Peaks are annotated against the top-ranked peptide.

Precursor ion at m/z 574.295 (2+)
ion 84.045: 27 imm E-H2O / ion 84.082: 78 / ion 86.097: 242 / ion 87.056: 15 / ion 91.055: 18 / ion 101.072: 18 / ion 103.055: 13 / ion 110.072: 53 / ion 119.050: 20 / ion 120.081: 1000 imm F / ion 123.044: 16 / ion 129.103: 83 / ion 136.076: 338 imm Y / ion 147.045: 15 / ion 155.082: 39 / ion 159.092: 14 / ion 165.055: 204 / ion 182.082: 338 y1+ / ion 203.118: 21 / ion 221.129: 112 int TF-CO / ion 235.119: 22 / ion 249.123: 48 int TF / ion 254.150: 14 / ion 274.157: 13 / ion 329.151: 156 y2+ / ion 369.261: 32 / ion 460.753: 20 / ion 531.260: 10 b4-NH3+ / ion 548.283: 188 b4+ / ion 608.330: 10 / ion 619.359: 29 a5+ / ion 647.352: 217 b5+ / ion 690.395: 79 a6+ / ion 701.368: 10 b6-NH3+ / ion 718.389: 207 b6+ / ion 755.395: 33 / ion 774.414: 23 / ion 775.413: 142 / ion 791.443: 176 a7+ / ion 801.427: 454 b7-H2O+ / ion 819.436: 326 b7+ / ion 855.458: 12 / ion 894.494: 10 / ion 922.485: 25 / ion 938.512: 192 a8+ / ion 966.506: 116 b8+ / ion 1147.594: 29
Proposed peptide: RVYEVATFY - 99%
Formula: C55H78N12O15 | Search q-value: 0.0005 | From protein: NADH dehydrogenase [ubiquinone] flavoprotein 2, mitochondrial (NDUFV2, P19404) | Precursor neutral mass: 1146.575 Da

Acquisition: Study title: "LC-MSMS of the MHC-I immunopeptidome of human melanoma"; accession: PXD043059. The sample analysed here came from Homo sapiens. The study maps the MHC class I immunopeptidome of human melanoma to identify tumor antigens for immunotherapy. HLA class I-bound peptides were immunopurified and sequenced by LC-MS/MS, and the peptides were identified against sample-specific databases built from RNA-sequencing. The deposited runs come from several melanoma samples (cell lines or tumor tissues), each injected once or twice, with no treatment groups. Sample conditions: extract: MHC class I immunoprecipitated peptides. Note that the peptides were measured with no protease digestion. Acquisition instrument: orbitrap.